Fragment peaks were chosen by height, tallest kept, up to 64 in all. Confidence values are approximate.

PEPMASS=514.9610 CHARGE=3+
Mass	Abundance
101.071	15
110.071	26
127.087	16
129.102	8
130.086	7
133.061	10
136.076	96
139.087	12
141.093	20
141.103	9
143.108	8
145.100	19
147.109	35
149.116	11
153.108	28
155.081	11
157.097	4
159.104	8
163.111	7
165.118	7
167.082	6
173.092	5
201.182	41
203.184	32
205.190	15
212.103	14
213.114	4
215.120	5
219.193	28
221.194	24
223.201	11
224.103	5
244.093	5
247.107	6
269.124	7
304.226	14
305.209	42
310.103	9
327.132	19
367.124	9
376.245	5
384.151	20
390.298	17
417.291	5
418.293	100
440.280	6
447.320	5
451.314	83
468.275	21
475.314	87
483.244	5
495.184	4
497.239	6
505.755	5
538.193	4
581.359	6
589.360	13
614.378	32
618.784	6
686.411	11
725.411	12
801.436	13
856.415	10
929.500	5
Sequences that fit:
- [iTRAQ8plex]-LGPNDQYK[iTRAQ8plex]: very strong
PTMs: an iTRAQ 8-plex tag on the N-terminus and an iTRAQ 8-plex tag on K8
Mass error: -3.3 ppm
Explained intensity: 52%
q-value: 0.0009
Order not shown by the fragments: P3-N4
Peak labels: 451.314 y1, 614.378 y2, 418.293 b1, 475.314 b2, 686.411 b4, 801.436 b5, 929.500 b6, 725.411 y3-NH3, 390.298 a1, 447.320 a2, 127.087 int. GP-CO, 155.081 int. GP, 212.103 int. PN, 244.093 int. DQ, 269.124 int. GPN, 384.151 int. GPND, 101.071 immonium Q, 136.076 immonium Y, 305.209 whole tag

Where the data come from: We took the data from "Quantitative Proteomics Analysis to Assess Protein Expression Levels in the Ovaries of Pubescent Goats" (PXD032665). Organism of origin: Capra hircus. The sample: strain: Anhui white goat; material: ovary; itraq mix: prepubertal and pubertal ovaries. Proteins were subjected to digestion with trypsin. Tandem mass spectra were obtained on Q Exactive HF.